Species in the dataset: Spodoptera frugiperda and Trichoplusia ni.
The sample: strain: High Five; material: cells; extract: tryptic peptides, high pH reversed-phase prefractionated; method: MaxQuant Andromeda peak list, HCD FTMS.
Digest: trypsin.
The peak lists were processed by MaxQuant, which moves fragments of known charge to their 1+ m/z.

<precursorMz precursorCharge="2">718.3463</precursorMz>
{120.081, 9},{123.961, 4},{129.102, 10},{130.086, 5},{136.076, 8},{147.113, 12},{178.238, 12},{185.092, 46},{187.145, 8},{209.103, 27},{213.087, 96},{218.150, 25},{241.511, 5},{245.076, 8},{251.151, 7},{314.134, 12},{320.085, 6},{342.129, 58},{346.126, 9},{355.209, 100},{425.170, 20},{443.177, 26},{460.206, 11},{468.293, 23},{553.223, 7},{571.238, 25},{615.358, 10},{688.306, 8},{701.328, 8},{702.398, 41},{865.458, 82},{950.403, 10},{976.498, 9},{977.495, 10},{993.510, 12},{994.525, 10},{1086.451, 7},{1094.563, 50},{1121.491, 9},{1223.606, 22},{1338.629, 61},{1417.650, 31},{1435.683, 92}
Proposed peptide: PDETQYSFIHAK (0.99)
Elemental formula: C65H94N16O21 | Calculated monoisotopic mass: 1434.6779 Da | Bond coverage: 11 of 11 | From protein: NudC domain-containing protein 1 (LOC113493680, A0A7E5VGN7) | Species: Trichoplusia ni | Neutral mass: 1434.678 Da
Peak assignments:
120.08: imm(F)
129.10: y1-H2O
130.09: y1-NH3
136.08: imm(Y)
147.11: y1
185.09: a2
209.10: int. HA
213.09: b2
218.15: y2
245.08: int. DE
251.15: int. IH
314.13: a3
342.13: b3
346.13: int. DET
355.21: y3
425.17: b4-H2O
443.18: b4
468.29: y4
553.22: b5-H2O
571.24: b5
615.36: y5
702.40: y6
865.46: y7
976.50: y8-NH3
977.50: y8-NH3 13C
993.51: y8
1094.56: y9
1223.61: y10
1338.63: y11
1435.68: precursor